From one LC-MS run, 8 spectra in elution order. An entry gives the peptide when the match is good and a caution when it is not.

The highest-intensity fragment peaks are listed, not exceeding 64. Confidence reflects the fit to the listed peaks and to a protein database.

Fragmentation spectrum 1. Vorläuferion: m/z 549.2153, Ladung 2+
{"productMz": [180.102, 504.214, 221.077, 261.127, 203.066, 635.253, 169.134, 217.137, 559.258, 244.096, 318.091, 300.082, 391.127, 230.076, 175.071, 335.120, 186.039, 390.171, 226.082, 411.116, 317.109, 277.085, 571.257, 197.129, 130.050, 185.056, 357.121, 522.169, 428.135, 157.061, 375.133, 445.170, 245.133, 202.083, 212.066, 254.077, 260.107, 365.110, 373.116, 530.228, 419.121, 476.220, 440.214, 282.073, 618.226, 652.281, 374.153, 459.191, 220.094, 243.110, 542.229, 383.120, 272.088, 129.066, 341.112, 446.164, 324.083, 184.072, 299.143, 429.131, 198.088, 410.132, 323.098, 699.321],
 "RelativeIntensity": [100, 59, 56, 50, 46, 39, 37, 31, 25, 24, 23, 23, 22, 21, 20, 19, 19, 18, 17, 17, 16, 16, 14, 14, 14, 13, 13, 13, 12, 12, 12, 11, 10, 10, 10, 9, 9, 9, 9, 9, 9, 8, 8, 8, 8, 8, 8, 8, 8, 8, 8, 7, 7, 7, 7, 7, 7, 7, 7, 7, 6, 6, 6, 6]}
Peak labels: 220.094 (y2) | 335.120 (y3) | 261.127 (b2) | 390.171 (b3) | 504.214 (b4) | 635.253 (b5) | 202.083 (y2-H2O) | 203.066 (y2-NH3) | 317.109 (y3-H2O) | 318.091 (y3-NH3) | 445.170 (y4-H2O) | 197.129 (b2-CH4SO) | 440.214 (b4-CH4SO) | 571.257 (b5-CH4SO) | 618.226 (b5-NH3) | 476.220 (a4) | 357.121 (internal-ENM-H2O) | 373.116 (internal-M(+15.99)EN-H2O) | 374.153 (internal-NMQ) | 375.133 (internal-ENM) | 391.127 (internal-M(+15.99)EN) | 522.169 (internal-M(+15.99)ENM)
ID: LM(+15.99)ENMQN(+0.98)NS
Certainty: 50%
Could also be: LM(+15.99)ENMQNN(+0.98)S (50%)
Too few site-determining ions to place the modification firmly.
Taxon: Bombyx mori; Neutral mass: 1096.416 Da

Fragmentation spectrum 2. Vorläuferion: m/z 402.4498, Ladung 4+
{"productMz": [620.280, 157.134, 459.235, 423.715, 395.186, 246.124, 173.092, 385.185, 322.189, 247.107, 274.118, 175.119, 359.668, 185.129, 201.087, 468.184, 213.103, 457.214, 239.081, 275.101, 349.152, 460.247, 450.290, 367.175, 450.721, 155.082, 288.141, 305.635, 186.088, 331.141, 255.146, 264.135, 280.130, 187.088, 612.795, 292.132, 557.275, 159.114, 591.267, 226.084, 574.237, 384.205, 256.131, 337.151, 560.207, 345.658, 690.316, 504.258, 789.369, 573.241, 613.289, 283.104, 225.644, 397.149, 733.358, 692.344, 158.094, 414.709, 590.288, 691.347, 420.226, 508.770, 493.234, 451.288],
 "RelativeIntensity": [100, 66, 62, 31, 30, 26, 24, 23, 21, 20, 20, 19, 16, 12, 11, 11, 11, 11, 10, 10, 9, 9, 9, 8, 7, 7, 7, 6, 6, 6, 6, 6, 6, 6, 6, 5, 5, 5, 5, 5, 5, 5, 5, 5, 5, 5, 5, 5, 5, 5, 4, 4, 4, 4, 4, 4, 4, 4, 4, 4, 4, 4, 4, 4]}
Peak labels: 450.290 (y3) | 225.644 (y3^2+) | 423.715 (y6^2+) | 459.235 (y7^2+) | 508.770 (y8^2+) | 292.132 (b2) | 349.152 (b3) | 690.316 (b6) | 414.709 (y6-H2O^2+) | 450.721 (y7-NH3^2+) | 557.275 (y9-NH3^2+) | 274.118 (b2-H2O) | 275.101 (b2-NH3) | 331.141 (b3-H2O) | 573.241 (b5-H2O) | 264.135 (a2) | 397.149 (internal-SH(+57.02)D) | 468.184 (internal-ASH(+57.02)D) | 613.289 (internal-H(+57.02)DFR)
ID: QYGQNVASH(+57.02)DFRK
Certainty: 65%
Could also be: QYGQNVASHD(+57.02)FRK (10%)
Too few site-determining ions to place the modification firmly.
Neutral mass: 1605.770 Da

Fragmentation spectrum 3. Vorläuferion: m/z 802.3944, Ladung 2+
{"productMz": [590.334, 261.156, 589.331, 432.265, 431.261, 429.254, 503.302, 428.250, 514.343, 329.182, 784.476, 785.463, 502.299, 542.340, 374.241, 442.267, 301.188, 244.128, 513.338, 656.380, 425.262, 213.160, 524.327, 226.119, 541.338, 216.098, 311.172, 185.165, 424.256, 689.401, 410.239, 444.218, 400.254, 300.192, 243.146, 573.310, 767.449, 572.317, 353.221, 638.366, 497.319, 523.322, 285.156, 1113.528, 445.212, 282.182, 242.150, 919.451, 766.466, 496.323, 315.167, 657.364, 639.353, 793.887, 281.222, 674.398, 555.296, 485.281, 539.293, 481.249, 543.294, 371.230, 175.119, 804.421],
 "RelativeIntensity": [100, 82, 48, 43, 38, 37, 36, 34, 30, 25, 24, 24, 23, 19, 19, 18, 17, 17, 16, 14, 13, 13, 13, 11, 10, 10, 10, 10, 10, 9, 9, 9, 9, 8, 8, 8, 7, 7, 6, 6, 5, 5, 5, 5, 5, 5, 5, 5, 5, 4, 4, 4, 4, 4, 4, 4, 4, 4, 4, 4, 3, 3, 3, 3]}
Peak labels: 175.119 (y1) | 804.421 (y7) | 919.451 (y8) | 1113.528 (y9) | 243.146 (b2) | 226.119 (b2-NH3) | 793.887 (prec-NH3^2+)
ID: KNTFH(+57.02)DAISETQR
Certainty: 40%
Neutral mass: 1602.774 Da

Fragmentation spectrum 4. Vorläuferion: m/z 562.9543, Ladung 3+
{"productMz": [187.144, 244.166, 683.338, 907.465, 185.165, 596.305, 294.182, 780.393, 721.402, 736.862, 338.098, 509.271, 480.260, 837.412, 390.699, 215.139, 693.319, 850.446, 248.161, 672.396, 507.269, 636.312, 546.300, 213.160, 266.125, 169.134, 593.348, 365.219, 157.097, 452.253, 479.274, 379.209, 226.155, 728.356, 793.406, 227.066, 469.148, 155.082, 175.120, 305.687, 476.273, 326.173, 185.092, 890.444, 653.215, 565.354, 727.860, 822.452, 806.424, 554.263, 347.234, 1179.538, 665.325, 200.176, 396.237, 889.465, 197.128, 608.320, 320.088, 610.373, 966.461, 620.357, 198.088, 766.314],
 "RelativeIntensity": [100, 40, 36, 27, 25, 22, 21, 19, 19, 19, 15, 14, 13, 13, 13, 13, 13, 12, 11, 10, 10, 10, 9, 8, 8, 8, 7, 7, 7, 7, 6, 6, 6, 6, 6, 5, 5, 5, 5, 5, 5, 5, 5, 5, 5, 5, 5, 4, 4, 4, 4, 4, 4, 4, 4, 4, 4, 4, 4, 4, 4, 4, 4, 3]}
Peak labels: 294.182 (y2) | 365.219 (y3) | 452.253 (y4) | 509.271 (y5) | 596.305 (y6) | 683.338 (y7) | 780.393 (y8) | 390.699 (y8^2+) | 837.412 (y9) | 966.461 (y10) | 736.862 (y14^2+) | 793.406 (y15^2+) | 215.139 (b2) | 480.260 (b4) | 593.348 (b5) | 721.402 (b6) | 850.446 (b7) | 907.465 (b8) | 665.325 (y7-H2O) | 727.860 (y14-H2O^2+) | 728.356 (y14-NH3^2+) | 197.128 (b2-H2O) | 890.444 (b8-NH3) | 187.144 (a2) | 822.452 (a7) | 155.082 (internal-GP) | 157.097 (internal-PS-CO) | 185.092 (internal-PS) | 266.125 (internal-AH(+57.02)) | 379.209 (internal-LAH(+57.02)) | 507.269 (internal-AH(+57.02)LQ)
ID: TLAH(+57.02)LQEGPSSGSAFK
Certainty: 75%
Neutral mass: 1685.841 Da

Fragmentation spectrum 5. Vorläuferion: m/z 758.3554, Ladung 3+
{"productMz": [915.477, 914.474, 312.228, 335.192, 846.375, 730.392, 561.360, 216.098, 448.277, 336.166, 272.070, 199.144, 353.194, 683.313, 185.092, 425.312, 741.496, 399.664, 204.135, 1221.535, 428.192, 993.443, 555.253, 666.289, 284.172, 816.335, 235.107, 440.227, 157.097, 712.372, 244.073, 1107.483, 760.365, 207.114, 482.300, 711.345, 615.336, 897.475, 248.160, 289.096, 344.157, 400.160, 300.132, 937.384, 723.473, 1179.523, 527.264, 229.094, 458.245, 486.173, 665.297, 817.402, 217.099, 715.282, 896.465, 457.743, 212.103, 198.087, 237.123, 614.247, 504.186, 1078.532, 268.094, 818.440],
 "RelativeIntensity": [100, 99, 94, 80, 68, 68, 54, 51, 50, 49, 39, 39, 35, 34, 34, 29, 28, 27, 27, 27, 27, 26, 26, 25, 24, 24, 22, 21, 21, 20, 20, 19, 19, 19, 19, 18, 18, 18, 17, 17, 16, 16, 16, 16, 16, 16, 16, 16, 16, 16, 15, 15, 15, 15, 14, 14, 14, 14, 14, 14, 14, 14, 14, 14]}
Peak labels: 204.135 (y2) | 730.392 (y6) | 914.474 (y8) | 457.743 (y8^2+) | 235.107 (b2) | 665.297 (b6) | 896.465 (y8-H2O) | 217.099 (b2-H2O) | 207.114 (a2) | 458.245 (y8^2+ iso1) | 915.477 (y8 iso1)
ID: FSSQSQSTGGQTYPSPW(+15.99)QVGK
Certainty: 30%
Could also be: FSSQSQSTGGQTYPSP(+15.99)WQVGK (5%)
Too few site-determining ions to place the modification firmly.
Neutral mass: 2272.044 Da

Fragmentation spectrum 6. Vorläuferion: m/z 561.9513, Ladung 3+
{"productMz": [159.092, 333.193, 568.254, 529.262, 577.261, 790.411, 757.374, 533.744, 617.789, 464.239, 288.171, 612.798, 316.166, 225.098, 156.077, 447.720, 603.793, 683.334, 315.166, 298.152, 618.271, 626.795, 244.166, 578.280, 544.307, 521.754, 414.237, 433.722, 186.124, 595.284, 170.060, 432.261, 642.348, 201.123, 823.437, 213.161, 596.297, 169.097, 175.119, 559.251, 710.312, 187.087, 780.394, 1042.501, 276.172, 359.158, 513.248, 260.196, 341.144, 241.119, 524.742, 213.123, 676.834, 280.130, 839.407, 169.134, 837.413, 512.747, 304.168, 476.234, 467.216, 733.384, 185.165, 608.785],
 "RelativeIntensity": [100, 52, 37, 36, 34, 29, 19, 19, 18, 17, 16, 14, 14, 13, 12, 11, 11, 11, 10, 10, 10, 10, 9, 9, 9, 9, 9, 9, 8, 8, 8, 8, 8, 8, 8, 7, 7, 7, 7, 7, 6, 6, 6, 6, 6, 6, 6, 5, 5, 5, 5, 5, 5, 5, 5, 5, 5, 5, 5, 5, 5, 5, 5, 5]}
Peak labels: 333.193 (y2) | 432.261 (y3) | 733.384 (y6) | 790.411 (y7) | 464.239 (y8^2+) | 757.374 (b6) | 447.720 (b7^2+) | 476.234 (b8^2+) | 533.744 (b9^2+) | 577.261 (b10^2+) | 626.795 (b11^2+) | 316.166 (y2-NH3) | 512.747 (y9-NH3^2+) | 524.742 (b9-H2O^2+) | 568.254 (b10-H2O^2+) | 617.789 (b11-H2O^2+) | 359.158 (internal-GDSV) | 159.092 (immonium W) | 513.248 (y9-NH3^2+ iso1)
ID: K(+58.01)EVDINHGDSVVWK
Certainty: 55%
Neutral mass: 1682.832 Da

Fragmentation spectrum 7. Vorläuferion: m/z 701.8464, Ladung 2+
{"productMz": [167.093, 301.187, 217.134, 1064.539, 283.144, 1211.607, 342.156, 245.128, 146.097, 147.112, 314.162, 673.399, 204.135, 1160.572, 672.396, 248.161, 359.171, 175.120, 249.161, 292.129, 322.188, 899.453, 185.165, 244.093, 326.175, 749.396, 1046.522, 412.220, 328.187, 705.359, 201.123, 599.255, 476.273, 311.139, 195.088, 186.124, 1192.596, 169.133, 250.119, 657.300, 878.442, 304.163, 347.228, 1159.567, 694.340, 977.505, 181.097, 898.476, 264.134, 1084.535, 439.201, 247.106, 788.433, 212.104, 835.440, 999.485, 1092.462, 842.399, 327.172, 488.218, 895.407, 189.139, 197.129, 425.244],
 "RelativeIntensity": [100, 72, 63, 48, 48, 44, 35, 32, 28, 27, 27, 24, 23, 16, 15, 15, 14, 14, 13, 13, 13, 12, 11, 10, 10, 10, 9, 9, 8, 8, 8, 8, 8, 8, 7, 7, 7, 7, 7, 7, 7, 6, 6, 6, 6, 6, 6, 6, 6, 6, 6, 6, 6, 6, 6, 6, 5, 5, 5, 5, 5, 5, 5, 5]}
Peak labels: 147.112 (y1) | 248.161 (y2) | 347.228 (y3) | 476.273 (y4) | 672.396 (y6) | 245.128 (b2) | 359.171 (b3) | 488.218 (b4) | 328.187 (y6-NH3^2+) | 1211.607 (y11-H2O) | 599.255 (b5-NH3) | 146.097 (a1) | 217.134 (a2)
ID: (+26.02)-FANEQDPVEVTK
Certainty: 90%
Neutral mass: 1401.678 Da

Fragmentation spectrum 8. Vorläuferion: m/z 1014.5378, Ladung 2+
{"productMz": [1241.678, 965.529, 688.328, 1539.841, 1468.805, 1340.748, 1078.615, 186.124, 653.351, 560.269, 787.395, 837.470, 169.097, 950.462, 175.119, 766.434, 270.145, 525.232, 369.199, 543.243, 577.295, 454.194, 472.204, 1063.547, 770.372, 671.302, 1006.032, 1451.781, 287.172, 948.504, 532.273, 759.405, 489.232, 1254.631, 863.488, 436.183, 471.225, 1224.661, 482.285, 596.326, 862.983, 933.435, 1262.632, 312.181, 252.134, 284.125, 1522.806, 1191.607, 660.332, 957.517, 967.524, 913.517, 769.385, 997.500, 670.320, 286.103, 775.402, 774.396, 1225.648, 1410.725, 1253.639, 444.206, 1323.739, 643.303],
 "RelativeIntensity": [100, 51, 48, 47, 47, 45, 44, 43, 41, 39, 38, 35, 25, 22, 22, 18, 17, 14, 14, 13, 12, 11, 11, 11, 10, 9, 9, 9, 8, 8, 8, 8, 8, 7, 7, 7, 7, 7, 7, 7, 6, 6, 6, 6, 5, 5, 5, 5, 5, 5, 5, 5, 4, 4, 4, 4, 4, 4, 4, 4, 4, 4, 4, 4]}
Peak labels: 175.119 (y1) | 312.181 (y2) | 369.199 (y3) | 482.285 (y4) | 596.326 (y5) | 653.351 (y6) | 766.434 (y7) | 837.470 (y8) | 965.529 (y9) | 1078.615 (y10) | 1241.678 (y11) | 1340.748 (y12) | 1468.805 (y13) | 1539.841 (y14) | 862.983 (y15^2+) | 489.232 (b4) | 560.269 (b5) | 688.328 (b6) | 787.395 (b7) | 950.462 (b8) | 1063.547 (b9) | 532.273 (b9^2+) | 1191.607 (b10) | 1262.632 (b11) | 948.504 (y9-NH3) | 1224.661 (y11-NH3) | 1451.781 (y13-NH3) | 1522.806 (y14-NH3) | 286.103 (b3-H2O) | 471.225 (b4-H2O) | 472.204 (b4-NH3) | 543.243 (b5-NH3) | 670.320 (b6-H2O) | 671.302 (b6-NH3) | 769.385 (b7-H2O) | 770.372 (b7-NH3) | 933.435 (b8-NH3) | 660.332 (a6) | 759.405 (a7) | 1006.032 (prec-NH3^2+) | 287.172 (internal-TK(+57.02)) | 863.488 (y15^2+ iso1)
ID: DSTK(+57.02)AQVYIQAIGNLGHR
Certainty: 75%
Neutral mass: 2027.061 Da

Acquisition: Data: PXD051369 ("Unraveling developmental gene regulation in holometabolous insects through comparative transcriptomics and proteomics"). The specimen is from Bombyx mori. Cryo-milled whole animals lysed in LDS/DTT, short NuPAGE gel run, in-gel trypsin digestion, C18 StageTips; 50 cm C18 nanoLC, Orbitrap Exploris 480, positive mode, top-20 DDA; MaxQuant LFQ. Recorded for this sample: material: whole animal; time: egg, freshly laid (white); stage: egg. Cleavage enzyme: trypsin. Precursors were fragmented using HCD; instrument: Orbitrap Exploris 480.